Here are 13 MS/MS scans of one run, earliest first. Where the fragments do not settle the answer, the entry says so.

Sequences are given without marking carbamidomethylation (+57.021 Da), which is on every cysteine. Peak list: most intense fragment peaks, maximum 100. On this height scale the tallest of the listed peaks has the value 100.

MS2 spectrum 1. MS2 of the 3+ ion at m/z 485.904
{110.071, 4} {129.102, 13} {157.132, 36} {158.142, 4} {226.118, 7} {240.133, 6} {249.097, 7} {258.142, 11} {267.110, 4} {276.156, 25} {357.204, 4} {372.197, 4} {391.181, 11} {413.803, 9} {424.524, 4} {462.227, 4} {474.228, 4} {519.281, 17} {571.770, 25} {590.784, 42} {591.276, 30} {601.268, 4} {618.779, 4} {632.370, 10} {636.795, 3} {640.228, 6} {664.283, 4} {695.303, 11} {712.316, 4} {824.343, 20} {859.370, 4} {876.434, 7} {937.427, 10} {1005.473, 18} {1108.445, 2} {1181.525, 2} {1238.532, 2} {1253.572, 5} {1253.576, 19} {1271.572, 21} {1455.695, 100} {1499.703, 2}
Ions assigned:
110.071,immonium H
129.102,y1-18
157.132,a2
226.118,b4^2
249.097,internal EH-18
258.142,y2-18
267.110,internal EH
276.156,y2
372.197,y6-18^2
391.181,y3
462.227,y11^3
519.281,y4
571.770,y9^2
590.784,b10^2
632.370,y5
695.303,b6
824.343,b7
876.434,y7
937.427,b8
1005.473,y8
1253.572,y10-18
1271.572,y10
1455.695,precursor
Possible peptides:
1. AIEHEDELKDEK [99%]
Modified residues: none; Calculated mass: 1454.6889 Da; Taxon: Cicer arietinum

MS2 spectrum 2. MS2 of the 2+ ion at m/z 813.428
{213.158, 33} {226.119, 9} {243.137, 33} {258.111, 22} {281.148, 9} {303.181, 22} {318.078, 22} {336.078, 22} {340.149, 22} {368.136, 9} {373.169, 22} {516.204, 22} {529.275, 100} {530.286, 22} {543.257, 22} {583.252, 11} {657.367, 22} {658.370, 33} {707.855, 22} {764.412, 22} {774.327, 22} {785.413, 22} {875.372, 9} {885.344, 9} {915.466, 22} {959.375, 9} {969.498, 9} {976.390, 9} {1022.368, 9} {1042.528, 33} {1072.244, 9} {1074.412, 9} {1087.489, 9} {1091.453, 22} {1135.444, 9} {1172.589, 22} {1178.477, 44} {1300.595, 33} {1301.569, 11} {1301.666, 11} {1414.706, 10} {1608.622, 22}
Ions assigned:
213.158,b2
303.181,y2
529.275,y4
657.367,y5
785.413,y6
969.498,b8
1042.528,y8
1300.595,y10
Possible peptides:
1. VLLEEQEQKPEQR [99%]
Modified residues: none; Calculated mass: 1624.8420 Da; Taxon: Cicer arietinum

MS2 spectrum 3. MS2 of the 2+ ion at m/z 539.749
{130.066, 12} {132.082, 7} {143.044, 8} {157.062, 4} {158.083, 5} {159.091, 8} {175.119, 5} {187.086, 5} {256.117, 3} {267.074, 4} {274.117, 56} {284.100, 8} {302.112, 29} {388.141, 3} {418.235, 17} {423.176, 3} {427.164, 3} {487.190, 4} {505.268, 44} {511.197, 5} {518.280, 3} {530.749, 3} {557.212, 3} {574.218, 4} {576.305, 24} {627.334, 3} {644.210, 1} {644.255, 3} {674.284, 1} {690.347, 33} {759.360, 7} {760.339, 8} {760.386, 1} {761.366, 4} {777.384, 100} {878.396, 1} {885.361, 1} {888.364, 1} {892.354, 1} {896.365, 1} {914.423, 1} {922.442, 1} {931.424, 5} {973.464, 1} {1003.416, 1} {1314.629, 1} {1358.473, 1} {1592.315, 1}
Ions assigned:
159.091,immonium W
175.119,y1
274.117,a2
284.100,b2-18
302.112,b2
418.235,y4
505.268,y5
530.749,precursor-18^2
574.218,b5
576.305,y6
690.347,y7
759.360,y8-18
760.339,y8-17
777.384,y8
Possible peptides:
1. DWSNASGSVR [99%]
Modified residues: none; Calculated mass: 1077.4839 Da; Taxon: Cicer arietinum

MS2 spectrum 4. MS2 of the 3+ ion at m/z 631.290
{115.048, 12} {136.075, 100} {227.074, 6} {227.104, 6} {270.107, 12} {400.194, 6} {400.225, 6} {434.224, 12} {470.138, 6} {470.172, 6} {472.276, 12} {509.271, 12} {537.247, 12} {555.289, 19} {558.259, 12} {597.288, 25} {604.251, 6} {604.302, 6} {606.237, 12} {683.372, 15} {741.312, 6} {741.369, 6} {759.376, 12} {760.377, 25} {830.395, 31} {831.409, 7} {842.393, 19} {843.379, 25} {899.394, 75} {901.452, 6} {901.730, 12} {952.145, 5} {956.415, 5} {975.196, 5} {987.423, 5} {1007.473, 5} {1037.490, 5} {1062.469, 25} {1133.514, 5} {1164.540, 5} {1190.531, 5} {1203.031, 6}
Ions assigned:
136.075,immonium Y
434.224,y4
555.289,b5-18
597.288,y5
741.369,b7-18
759.376,b7
830.395,b8
899.394,y9
1062.469,y10
1133.514,y11
1164.540,b12
1190.531,y12
Possible peptides:
1. M(+15.99)KPVTEGAYGGGMYGTEK [90%]
Modified residues: oxidation on M1; Calculated mass: 1890.8492 Da; Taxon: Cicer arietinum

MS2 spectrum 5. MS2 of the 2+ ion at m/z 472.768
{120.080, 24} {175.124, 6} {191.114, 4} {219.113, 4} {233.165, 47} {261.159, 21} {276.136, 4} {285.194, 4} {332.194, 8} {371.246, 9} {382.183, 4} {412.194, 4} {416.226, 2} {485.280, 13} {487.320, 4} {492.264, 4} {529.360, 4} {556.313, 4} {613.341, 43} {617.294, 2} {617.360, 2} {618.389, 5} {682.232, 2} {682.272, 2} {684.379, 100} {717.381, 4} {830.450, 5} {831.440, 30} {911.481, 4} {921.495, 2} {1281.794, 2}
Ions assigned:
120.080,immonium F
219.113,internal FA
233.165,a2
261.159,b2
276.136,internal FAG
332.194,b3
371.246,y3
416.226,y8^2
485.280,y4
556.313,y5
613.341,y6
684.379,y7
831.440,y8
Possible peptides:
1. LFAGANPVR [99%]
Modified residues: none; Calculated mass: 943.5240 Da; Taxon: Cicer arietinum

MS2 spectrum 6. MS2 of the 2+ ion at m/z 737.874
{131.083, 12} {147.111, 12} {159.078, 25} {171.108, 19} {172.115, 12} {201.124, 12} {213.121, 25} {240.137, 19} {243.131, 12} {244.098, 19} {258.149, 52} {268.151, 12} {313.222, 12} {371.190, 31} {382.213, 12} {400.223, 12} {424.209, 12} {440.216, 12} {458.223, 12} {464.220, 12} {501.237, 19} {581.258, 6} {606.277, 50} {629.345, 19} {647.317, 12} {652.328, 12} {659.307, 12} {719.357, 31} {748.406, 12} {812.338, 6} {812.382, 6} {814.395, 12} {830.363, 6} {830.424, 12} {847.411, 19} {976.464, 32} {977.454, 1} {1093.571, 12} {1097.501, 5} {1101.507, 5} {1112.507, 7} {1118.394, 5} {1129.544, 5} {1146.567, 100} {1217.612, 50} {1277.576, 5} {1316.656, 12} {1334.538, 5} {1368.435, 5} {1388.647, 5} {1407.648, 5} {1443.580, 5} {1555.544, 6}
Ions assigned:
131.083,a2
147.111,y1
159.078,b2
201.124,internal IS
240.137,b3-18
258.149,b3
424.209,y7^2
458.223,internal EQIS
501.237,y4-18
606.277,y5
719.357,y6
847.411,y7
976.464,y8
1129.544,y10-17
1146.567,y10
1217.612,y11
1316.656,y12
Possible peptides:
1. SAVAGLEQISENEK [99%]
Modified residues: none; Calculated mass: 1473.7311 Da; Taxon: Cicer arietinum

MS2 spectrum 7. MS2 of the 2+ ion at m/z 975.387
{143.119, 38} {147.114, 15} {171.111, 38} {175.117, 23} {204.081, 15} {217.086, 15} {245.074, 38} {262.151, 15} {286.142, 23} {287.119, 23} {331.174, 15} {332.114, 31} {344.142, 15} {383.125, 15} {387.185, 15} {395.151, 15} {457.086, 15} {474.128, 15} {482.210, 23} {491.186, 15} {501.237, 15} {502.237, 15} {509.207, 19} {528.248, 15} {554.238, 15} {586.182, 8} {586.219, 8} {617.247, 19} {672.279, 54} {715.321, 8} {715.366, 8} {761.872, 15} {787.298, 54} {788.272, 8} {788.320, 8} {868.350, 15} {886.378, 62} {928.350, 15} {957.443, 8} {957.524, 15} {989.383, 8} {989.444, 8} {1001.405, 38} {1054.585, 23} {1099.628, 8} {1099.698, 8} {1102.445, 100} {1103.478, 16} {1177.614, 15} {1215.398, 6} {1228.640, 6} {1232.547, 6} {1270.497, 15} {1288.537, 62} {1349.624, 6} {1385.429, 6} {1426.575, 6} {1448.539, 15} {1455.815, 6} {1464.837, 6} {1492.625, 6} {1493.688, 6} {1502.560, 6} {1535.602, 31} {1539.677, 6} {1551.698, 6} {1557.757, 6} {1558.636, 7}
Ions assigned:
143.119,a2
171.111,b2
175.117,y1
245.074,internal DE
262.151,y2
286.142,b3
331.174,y3-18
344.142,internal VDE
509.207,y4
672.279,y5
787.298,y6
868.350,y7-18
886.378,y7
1001.405,y8
1102.445,y9
1270.497,y10-18
1288.537,y10
1448.539,y11
1535.602,y12
Possible peptides:
1. AVDESCWTDVDYCSSR [99%]
Modified residues: only the fixed ones; Calculated mass: 1948.7567 Da; Taxon: Cicer arietinum

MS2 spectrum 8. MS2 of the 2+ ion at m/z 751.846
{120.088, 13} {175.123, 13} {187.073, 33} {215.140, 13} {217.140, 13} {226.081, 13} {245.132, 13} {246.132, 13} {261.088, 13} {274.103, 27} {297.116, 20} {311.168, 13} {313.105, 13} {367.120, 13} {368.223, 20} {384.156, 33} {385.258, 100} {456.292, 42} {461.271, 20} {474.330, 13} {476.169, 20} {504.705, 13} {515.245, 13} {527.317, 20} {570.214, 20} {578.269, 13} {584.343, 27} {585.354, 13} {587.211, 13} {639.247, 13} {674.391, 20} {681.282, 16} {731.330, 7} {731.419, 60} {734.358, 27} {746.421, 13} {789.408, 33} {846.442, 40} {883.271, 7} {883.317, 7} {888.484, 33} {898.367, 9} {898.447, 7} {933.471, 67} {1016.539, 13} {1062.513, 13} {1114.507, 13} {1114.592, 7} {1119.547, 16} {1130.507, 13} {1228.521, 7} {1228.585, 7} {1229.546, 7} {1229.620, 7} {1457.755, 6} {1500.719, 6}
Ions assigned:
226.081,b2
274.103,internal SGE
297.116,b3
367.120,b4-17
368.223,y3-17
384.156,b4
385.258,y3
456.292,y4
570.214,b6
584.343,y6
639.247,b7-18
731.419,y7
846.442,y8
933.471,y9
1062.513,y10
1119.547,y11
Possible peptides:
1. (-17.03)-QNASGESDFGAAPLR [99%]
Modified residues: cyclisation to pyroglutamate on the N-terminus; Calculated mass: 1501.6797 Da; Taxon: Cicer arietinum

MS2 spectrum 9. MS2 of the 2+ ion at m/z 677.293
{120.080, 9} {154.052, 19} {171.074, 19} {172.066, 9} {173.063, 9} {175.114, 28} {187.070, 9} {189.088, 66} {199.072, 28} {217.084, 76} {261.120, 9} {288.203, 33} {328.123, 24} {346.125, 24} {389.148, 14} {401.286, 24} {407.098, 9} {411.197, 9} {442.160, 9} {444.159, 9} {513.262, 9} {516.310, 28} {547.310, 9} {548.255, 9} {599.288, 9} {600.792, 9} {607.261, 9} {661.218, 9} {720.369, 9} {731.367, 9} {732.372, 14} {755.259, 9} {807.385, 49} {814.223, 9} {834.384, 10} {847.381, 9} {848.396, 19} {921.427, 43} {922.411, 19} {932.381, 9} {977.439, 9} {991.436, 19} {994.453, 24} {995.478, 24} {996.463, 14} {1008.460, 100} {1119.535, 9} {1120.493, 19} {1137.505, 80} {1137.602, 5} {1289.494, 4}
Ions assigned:
189.088,a2
199.072,b2-18
217.084,b2
288.203,y2
346.125,b3
389.148,internal CDL
401.286,y3
516.310,y4
661.218,b6-17
807.385,y6
921.427,y7
991.436,y8-17
1008.460,y8
1137.505,y9
Possible peptides:
1. SEESNMCDLLR [99%]
Modified residues: only the fixed ones; Calculated mass: 1352.5701 Da; Taxon: Cicer arietinum

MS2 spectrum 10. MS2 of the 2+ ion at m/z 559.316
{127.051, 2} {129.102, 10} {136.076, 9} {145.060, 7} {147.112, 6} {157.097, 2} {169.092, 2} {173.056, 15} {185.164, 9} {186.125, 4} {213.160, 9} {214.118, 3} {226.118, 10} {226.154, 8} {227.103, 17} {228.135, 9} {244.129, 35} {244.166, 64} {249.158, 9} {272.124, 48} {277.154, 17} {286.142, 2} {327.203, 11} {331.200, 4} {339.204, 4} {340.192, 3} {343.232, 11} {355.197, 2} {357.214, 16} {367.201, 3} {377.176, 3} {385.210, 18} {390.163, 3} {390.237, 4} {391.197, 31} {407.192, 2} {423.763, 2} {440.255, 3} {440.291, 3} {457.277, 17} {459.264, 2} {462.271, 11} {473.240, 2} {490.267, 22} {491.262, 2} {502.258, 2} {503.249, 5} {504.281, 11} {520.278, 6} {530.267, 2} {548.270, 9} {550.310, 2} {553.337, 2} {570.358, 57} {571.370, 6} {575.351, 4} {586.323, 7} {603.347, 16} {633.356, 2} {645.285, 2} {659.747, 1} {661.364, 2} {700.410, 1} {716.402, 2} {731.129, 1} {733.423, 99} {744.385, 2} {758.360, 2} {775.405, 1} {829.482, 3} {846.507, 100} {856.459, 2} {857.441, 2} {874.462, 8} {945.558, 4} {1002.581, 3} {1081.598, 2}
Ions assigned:
129.102,y1-18
136.076,immonium Y
147.112,y1
226.154,y2-18
244.166,y2
286.142,b3
327.203,internal VLN
357.214,a4
367.201,b4-18
385.210,b4
490.267,internal YVLN
520.278,a5
530.267,b5-18
548.270,b5
550.310,precursor-18^2
553.337,y5-17
570.358,y5
716.402,y6-17
733.423,y6
856.459,b8-18
857.441,b8-17
874.462,b8
Possible peptides:
1. STPVYVLNPK [75%]
2. STPVYLVNPK [15%]
The peaks leave doubt about the order of one residue pair.

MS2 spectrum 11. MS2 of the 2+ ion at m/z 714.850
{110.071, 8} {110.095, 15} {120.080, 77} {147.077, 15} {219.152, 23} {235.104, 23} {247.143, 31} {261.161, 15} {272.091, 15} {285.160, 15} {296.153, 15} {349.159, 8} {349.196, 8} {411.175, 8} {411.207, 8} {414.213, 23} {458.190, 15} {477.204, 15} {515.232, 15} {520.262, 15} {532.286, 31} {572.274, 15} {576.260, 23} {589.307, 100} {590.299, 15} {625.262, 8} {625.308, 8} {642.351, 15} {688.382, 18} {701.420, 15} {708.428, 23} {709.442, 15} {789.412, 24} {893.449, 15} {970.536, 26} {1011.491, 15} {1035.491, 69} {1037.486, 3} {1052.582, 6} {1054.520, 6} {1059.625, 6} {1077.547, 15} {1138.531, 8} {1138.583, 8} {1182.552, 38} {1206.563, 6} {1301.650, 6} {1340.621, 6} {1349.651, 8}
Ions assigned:
120.080,immonium F
219.152,a2
247.143,b2
532.286,y6
572.274,y7-17
589.307,y7
688.382,y8
789.412,y9
1035.491,y11
1037.486,b10-18
1182.552,y12
Possible peptides:
1. VFFDMTVGGTAAGR [90%]
Modified residues: none; Calculated mass: 1427.6867 Da; Taxon: Cicer arietinum

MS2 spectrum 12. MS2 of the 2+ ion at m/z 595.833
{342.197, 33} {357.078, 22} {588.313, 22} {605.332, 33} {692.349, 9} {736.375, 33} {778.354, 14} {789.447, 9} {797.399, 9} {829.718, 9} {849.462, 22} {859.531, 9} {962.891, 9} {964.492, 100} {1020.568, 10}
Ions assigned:
342.197,b3
588.313,y5-17
605.332,y5
736.375,y6
849.462,y7
964.492,y8
Possible peptides:
1. LLDLMPAYVR [90%]
Modified residues: none; Calculated mass: 1189.6529 Da; Taxon: Cicer arietinum

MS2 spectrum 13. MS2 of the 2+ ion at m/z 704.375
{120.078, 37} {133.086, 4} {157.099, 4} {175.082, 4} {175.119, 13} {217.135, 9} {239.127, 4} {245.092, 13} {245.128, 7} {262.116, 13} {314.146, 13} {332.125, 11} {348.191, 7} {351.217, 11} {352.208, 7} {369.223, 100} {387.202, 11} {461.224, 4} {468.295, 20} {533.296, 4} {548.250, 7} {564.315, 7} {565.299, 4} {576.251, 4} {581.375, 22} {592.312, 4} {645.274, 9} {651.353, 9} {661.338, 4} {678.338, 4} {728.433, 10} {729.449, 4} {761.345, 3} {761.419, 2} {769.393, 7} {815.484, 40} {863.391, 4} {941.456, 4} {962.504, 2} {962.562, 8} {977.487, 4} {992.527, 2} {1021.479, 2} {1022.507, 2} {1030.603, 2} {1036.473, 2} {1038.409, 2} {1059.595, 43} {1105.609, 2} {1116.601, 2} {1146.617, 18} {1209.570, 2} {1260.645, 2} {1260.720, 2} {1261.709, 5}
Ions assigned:
120.078,immonium F
175.119,y1
217.135,internal PF-28
245.092,b2-17
245.128,internal PF
262.116,b2
332.125,b3-17
348.191,internal SFL
369.223,y3
468.295,y4
565.299,y10-17^2
576.251,b5-17
581.375,y5
592.312,internal PFSFL
728.433,y6
815.484,y7
962.562,y8
1022.507,b9-17
1059.595,y9
1146.617,y10
Possible peptides:
1. FNSPFSFLVPPR [99%]
Modified residues: none; Calculated mass: 1406.7347 Da; Taxon: Cicer arietinum

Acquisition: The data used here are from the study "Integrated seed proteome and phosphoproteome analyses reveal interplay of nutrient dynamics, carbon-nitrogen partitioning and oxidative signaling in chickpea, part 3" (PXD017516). The material is from Cicer arietinum. Protease for the digest: trypsin. Instrument = TripleTOF 6600.